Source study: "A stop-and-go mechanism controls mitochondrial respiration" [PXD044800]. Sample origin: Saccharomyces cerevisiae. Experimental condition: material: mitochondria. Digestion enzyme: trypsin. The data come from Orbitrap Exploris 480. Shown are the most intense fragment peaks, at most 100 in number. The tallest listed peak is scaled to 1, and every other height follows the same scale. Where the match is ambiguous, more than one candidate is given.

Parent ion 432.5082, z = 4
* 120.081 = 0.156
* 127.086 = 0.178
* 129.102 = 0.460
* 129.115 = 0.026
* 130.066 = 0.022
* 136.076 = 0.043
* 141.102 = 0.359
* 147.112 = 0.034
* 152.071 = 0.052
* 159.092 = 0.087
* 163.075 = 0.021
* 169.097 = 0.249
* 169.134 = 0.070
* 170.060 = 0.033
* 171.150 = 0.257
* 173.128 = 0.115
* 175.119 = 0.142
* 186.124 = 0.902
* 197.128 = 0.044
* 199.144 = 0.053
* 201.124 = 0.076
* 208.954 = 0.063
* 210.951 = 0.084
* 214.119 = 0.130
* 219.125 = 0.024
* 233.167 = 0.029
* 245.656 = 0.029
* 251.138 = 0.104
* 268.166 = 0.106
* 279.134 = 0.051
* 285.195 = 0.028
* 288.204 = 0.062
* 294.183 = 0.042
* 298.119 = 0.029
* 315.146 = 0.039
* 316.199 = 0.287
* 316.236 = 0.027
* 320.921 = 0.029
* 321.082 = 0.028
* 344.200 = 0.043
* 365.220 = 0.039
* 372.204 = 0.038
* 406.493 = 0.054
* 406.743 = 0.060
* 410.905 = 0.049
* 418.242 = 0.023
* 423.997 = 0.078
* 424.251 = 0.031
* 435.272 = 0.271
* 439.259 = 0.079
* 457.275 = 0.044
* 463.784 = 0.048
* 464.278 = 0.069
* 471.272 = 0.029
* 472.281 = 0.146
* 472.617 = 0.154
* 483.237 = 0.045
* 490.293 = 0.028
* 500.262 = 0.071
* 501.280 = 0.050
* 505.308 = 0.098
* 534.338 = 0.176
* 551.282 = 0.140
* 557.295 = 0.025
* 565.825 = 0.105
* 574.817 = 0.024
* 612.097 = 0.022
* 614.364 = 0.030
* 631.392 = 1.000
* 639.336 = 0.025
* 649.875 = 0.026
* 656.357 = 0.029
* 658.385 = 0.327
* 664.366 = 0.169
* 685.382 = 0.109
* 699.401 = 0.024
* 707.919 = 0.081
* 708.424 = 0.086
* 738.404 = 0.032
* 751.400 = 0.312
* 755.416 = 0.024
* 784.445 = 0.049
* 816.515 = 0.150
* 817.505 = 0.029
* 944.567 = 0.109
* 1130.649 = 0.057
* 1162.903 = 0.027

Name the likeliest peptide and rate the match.
NVVVK[+57.0215]WQGKPVFIR [90%]

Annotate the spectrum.
175.119 y1, 288.204 y2, 435.272 y3, 534.338 y4, 631.392 y5, 316.199 y5 2+, 816.515 y7, 944.567 y8, 1130.649 y9, 565.825 y9 2+, 658.385 y10 2+, 439.259 y10 3+, 707.919 y11 2+, 472.281 y11 3+, 505.308 y12 3+, 214.119 b2, 418.242 y3-NH3, 614.364 y5-NH3, 464.278 y8-NH3 2+, 649.875 y10-NH3 2+, 699.401 y11-NH3 2+, 186.124 a2, 285.195 a3, 169.134 internal PV-CO, 171.150 internal VV-CO, 197.128 internal PV, 199.144 internal VV, 315.146 internal WQ, 344.200 internal PVF, 372.204 internal K[+57.0215]W, 471.272 internal VK[+57.0215]W, 500.262 internal K[+57.0215]WQ, 120.081 imm(F), 129.115 imm(R), 159.092 imm(W), 472.617 y11 3+ isotope, 708.424 y11 2+ isotope

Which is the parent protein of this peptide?
Cytochrome b-c1 complex subunit Rieske, mitochondrial (RIP1, P08067), residues 106 to 119.

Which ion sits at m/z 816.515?
The ion y7 accounts for m/z 816.515: the last 7 residues (GKPVFIR), charge 1+.

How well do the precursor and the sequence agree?
The m/z should be 432.5083 in theory, so the error is -0.3 ppm.